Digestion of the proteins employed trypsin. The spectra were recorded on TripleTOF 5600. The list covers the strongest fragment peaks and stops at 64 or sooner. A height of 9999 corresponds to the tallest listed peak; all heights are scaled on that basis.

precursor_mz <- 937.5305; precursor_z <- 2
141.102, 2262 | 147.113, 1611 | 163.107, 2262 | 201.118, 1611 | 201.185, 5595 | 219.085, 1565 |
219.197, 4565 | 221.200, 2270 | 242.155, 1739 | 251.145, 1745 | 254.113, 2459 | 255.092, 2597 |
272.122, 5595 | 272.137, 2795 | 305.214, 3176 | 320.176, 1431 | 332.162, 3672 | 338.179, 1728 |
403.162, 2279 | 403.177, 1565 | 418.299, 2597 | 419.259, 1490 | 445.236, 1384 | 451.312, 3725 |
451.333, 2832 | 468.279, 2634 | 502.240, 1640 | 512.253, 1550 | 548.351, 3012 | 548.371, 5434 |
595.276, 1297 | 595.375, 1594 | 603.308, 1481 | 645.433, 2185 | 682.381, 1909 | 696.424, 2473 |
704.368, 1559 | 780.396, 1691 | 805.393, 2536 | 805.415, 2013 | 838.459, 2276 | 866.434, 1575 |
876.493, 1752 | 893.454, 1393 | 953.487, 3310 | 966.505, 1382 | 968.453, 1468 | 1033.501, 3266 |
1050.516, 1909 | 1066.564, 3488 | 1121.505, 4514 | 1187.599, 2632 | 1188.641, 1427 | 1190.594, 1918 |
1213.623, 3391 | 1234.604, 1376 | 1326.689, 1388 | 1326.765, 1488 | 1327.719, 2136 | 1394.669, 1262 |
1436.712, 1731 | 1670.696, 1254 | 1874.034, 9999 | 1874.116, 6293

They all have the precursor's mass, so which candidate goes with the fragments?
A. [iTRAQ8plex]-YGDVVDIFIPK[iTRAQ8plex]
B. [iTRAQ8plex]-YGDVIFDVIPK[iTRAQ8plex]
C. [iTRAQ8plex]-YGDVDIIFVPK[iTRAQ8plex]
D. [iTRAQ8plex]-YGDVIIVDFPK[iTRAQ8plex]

It is A, [iTRAQ8plex]-YGDVVDIFIPK[iTRAQ8plex]. The matched b and y ions number 7 for A, 4 for B, 3 for C and 3 for D.

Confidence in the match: firm
Labelled peaks: 451.312 y(1), 548.371 y(2), 468.279 b(1), 838.459 b(5), 953.487 b(6), 1066.564 b(7), 1213.623 b(8), 305.214 cleaved tag